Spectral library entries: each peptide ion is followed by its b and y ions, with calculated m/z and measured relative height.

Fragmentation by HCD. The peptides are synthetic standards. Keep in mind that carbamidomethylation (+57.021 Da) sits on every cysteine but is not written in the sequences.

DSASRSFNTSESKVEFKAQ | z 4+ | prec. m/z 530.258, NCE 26
147.076 : 15 [y1]
203.066 : 18 [b2]
218.114 : 3 [y2]
361.198 : 1 [y6++]
418.551 : 1 [y11+++]
433.194 : 2 [b8++]
468.761 : 12 [y8++]
483.717 : 3 [b9++]
493.277 : 4 [y4]
517.237 : 9 [b5]
533.282 : 10 [y9++]
576.798 : 27 [y10++]
586.632 : 3 [y15+++]
604.269 : 3 [b6]
615.643 : 45 [y16+++]
622.320 : 7 [y5]
627.322 : 22 [y11++]
634.306 : 5 [b17+++]
639.322 : 100 [y17+++]
668.332 : 9 [y18+++]
684.344 : 12 [y12++]
721.388 : 7 [y6]
751.337 : 3 [b7]
801.394 : 1 [y14++]
865.380 : 3 [b8]
936.515 : 2 [y8]

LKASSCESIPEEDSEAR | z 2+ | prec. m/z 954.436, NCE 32
175.119 : 4 [y1]
242.186 : 9 [b2]
246.156 : 9 [y2]
313.223 : 6 [b3]
400.255 : 2 [b4]
462.231 : 14 [y4]
487.287 : 3 [b5]
577.258 : 6 [y5]
647.318 : 2 [b6]
706.300 : 7 [y6]
776.361 : 3 [b7]
863.393 : 7 [b8]
897.894 : 10 [y16++]
932.396 : 100 [y8]
976.477 : 14 [b9]
1045.480 : 10 [y9]
1132.512 : 20 [y10]
1261.554 : 11 [y11]
1421.585 : 12 [y12]
1508.617 : 12 [y13]
1595.649 : 19 [y14]
1666.686 : 22 [y15]

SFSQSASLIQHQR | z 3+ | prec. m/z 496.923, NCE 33
175.119 : 25 [y1]
235.108 : 75 [b2]
303.178 : 32 [y2]
322.140 : 11 [b3]
397.735 : 14 [y6++]
440.236 : 61 [y3]
441.251 : 39 [y7++]
476.770 : 21 [y8++]
520.286 : 61 [y9++]
568.295 : 100 [y4]
584.315 : 11 [y10++]
627.831 : 54 [y11++]
681.379 : 71 [y5]
794.463 : 29 [y6]
881.495 : 50 [y7]
952.532 : 21 [y8]
1039.564 : 46 [y9]

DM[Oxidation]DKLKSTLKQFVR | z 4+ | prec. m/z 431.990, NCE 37
175.119 : 68 [y1]
211.132 : 3 [y3++]
263.070 : 11 [b2]
274.187 : 39 [y2]
275.161 : 2 [y4++]
339.208 : 19 [y5++]
369.561 : 1 [y9+++]
378.097 : 7 [b3]
395.750 : 9 [y6++]
421.256 : 100 [y3]
446.274 : 8 [y7++]
449.954 : 2 [y11+++]
488.296 : 4 [y12+++]
489.790 : 21 [y8++]
506.192 : 3 [b4]
549.314 : 92 [y4]
553.838 : 9 [y9++]
610.380 : 5 [y10++]
619.276 : 5 [b5]
674.427 : 1 [y11++]
677.409 : 32 [y5]
790.493 : 11 [y6]
891.541 : 3 [y7]
978.573 : 6 [y8]

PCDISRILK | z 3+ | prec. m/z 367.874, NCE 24
147.113 : 35 [y1]
258.091 : 14 [b2]
260.197 : 9 [y2]
308.711 : 2 [y5++]
365.171 : 74 [b6++]
365.253 : 31 [y6++]
373.118 : 18 [b3]
373.281 : 3 [y3]
421.713 : 53 [b7++]
422.766 : 28 [y7++]
478.255 : 23 [b8++]
486.202 : 3 [b4]
502.781 : 100 [y8++]
529.382 : 3 [y4]
616.414 : 14 [y5]
729.335 : 4 [b6]
729.498 : 8 [y6]
842.419 : 6 [b7]
844.525 : 3 [y7]

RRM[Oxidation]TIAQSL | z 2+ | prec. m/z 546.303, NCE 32
132.102 : 38 [y1]
219.134 : 100 [y2]
347.193 : 18 [y3]
373.211 : 25 [b6++]
418.230 : 18 [y4]
437.240 : 53 [b7++]
480.756 : 44 [b8++]